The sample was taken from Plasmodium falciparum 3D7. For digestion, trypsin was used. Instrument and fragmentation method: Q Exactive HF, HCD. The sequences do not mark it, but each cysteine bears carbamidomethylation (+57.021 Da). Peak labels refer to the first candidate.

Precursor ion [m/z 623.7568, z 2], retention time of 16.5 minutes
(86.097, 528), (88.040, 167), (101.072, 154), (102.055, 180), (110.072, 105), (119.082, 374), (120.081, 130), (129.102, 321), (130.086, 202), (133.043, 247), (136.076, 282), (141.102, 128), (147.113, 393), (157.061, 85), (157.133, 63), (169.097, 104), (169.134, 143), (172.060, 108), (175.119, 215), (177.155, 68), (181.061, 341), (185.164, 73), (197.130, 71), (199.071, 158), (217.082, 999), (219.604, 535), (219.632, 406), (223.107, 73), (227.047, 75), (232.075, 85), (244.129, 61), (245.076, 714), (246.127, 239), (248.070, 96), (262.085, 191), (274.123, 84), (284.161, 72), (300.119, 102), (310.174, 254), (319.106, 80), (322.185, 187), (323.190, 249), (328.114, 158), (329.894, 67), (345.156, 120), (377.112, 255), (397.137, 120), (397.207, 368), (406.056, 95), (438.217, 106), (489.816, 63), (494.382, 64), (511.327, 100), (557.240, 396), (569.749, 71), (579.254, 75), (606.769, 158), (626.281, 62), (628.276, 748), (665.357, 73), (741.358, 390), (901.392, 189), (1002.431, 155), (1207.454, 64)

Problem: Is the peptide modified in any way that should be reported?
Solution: None to report.

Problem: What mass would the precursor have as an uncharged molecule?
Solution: Multiplying (m/z − 1.00728) by 2 gives a neutral mass of 1245.499 Da.

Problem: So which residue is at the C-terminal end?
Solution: Lysine, i.e. K.

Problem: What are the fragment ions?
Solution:
| m/z | ion |
|---|---|
| 86.097 | immonium L/I |
| 88.040 | a1 |
| 102.055 | immonium E |
| 129.102 | y1-H2O |
| 130.086 | y1-NH3 |
| 133.043 | immonium C(cam) |
| 136.076 | immonium Y |
| 147.113 | y1 |
| 217.082 | a2 |
| 232.075 | internal AC |
| 245.076 | b2 |
| 246.127 | internal CI-CO |
| 248.070 | internal CS |
| 262.085 | internal TC |
| 274.123 | internal CI |
| 310.174 | y2 |
| 319.106 | internal ACS |
| 328.114 | b3-H2O |
| 345.156 | internal CIA |
| 397.207 | y3 |
| 557.240 | y4 |
| 628.276 | y5 |
| 741.358 | y6 |
| 901.392 | y7 |
| 1002.431 | y8 |

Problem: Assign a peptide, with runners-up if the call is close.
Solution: DETCIACSYK (secure)

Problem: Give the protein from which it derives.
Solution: Pyruvate kinase (PF3D7_0626800, C6KTA4), residues 137 to 146.

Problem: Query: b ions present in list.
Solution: b2.

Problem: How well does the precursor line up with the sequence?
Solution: Compared with the calculated m/z (623.7576), the error amounts to -1.2 ppm.